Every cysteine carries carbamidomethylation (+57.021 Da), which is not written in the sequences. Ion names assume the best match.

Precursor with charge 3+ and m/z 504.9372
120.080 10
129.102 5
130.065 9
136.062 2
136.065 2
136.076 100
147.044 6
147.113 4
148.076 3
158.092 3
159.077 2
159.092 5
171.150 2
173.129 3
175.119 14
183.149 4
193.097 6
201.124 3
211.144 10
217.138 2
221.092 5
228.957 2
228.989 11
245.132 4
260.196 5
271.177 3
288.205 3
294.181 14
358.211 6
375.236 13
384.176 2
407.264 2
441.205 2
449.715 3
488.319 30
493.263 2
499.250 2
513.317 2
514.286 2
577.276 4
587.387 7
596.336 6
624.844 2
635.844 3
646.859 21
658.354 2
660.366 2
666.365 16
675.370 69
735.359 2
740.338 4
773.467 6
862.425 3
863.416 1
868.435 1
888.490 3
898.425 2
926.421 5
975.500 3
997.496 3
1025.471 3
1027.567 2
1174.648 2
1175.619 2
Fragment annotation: 175.119 is y_1, 288.205 is y_2, 375.236 is y_3, 488.319 is y_4, 587.387 is y_5, 773.467 is y_6, 888.490 is y_7, 596.336 is y_9++, 646.859 is y_10++, 675.370 is y_11++, 221.092 is b_2, 740.338 is b_6, 926.421 is b_7, 158.092 is y_1-NH3, 271.177 is y_2-NH3, 358.211 is y_3-NH3, 1027.567 is y_8-NH3, 514.286 is y_8-NH3++, 666.365 is y_11-H2O++, 193.097 is a_2, 898.425 is a_7, 159.077 is int(GT), 173.129 is int(LS-CO), 201.124 is int(LS), 120.080 is imm(F), 136.076 is imm(Y), 159.092 is imm(W)
Peptide call: YGTFRDWVLSLR
How sure: 0.99
Chemical formula: C71H105N19O18 | Theoretical neutral mass: 1511.7885 Da | Intensity explained: 73% | Backbone bonds with an ion: 10 of 11

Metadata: The sample: organism: Metallosphaera javensis; material: whole cells; treatment: none (host monoculture). enzyme=trypsin. MS instrument: Orbitrap Exploris 480 | fragmentation: HCD.